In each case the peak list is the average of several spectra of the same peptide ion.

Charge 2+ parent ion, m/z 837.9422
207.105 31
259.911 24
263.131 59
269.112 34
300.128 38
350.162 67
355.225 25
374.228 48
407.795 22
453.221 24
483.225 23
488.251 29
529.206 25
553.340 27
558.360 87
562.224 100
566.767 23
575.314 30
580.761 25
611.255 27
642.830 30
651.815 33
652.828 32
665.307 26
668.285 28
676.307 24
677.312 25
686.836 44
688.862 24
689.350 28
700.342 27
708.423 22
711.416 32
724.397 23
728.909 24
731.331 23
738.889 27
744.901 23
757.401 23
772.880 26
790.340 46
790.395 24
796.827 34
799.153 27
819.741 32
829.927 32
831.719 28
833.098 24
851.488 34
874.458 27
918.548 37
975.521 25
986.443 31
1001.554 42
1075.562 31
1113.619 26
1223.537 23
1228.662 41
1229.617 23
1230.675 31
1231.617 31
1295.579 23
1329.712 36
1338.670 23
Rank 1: PMAFDLDDVILAAVGK (probable, 90%)
Calculated mass: 1673.8698 Da
Bonds covered: 6 of 15
Peak assignments: b3 = 300.128, int(LAAV) = 355.225, y4 = 374.228, y6 = 558.360, b5 = 562.224, b7 = 790.340, b9-H2O = 986.443, y11 = 1113.619, y12 = 1228.662

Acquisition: The sample comes from Zea mays. Spectra were acquired by CID fragmentation.